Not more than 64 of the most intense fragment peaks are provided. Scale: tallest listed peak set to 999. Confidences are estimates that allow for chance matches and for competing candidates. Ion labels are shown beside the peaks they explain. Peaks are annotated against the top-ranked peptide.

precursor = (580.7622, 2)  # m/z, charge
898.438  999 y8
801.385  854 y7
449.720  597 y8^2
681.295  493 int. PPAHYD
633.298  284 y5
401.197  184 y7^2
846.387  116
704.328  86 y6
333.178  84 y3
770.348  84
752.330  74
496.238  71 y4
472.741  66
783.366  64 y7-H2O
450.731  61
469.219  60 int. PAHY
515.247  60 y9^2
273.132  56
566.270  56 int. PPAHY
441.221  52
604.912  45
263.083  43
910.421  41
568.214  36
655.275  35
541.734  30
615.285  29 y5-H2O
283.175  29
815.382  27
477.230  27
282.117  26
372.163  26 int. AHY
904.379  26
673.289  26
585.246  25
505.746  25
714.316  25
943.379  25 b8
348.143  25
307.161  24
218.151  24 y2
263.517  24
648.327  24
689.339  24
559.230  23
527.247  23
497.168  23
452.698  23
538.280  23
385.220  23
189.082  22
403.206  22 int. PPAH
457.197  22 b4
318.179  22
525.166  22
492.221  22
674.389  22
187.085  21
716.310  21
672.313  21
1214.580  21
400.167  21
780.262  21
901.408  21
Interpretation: MMPPAHYDAK
Estimated probability: 0.99
Other candidates: none
PTMs: none
Chemical formula: C51H77N13O14S2
Cleavages seen: 8 of 9
From protein: Annexin A6 (ANXA6, P08133)
Organism: Homo sapiens
Precursor neutral mass: 1159.510 Da
Peptide ends: one end was not made by the enzyme
Order taken from the database: A9-K10

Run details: The sample is from Homo sapiens. Proteomic and phosphoproteomic profiling of esophagogastric junction adenocarcinoma tumors and paired normal adjacent tissues from patients. The design supports tumor versus normal adjacent tissue comparisons and comparison of proteomic subtypes among tumors. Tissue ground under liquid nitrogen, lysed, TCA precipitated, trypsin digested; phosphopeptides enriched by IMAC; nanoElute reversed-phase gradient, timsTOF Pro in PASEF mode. Sample details: material: esophagogastric junction tissue. The protease used was trypsin.